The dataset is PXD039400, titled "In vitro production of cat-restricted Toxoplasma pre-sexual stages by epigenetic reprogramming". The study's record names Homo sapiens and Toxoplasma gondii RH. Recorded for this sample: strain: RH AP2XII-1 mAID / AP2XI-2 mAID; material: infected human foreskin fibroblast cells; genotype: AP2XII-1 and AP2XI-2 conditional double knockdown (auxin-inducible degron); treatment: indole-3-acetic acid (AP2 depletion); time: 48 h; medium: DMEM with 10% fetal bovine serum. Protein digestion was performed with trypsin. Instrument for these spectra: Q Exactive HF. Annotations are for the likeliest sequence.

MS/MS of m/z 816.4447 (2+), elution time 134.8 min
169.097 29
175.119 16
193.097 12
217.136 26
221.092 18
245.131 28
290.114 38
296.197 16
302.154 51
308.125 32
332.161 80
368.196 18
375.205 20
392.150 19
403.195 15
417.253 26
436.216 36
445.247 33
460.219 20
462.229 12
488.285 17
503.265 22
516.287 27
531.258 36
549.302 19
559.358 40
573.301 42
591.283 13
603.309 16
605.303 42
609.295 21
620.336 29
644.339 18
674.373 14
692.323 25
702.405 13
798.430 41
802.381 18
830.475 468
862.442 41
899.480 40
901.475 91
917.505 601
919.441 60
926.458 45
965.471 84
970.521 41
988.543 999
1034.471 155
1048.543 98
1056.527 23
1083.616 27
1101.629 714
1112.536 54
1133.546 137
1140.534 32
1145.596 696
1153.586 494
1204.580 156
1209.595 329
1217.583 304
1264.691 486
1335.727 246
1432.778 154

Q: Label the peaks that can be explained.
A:
m/z 175.12: y1
m/z 436.22: y4
m/z 549.30: y5
m/z 620.34: y6
m/z 830.48: y8
m/z 917.51: y9
m/z 988.54: y10
m/z 1101.63: y11
m/z 1264.69: y12
m/z 1335.73: y13
m/z 1432.78: y14
m/z 368.20: b5
m/z 531.26: b6
m/z 644.34: b7
m/z 332.16: y3-NH3
m/z 603.31: y6-NH3
m/z 1083.62: y11-H2O
m/z 503.27: a6
m/z 169.10: AP internal
m/z 403.20: APAY internal
m/z 445.25: PAYL internal

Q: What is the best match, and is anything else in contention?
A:
1. GAAPAYLASPLAISSSR (confidence 99%)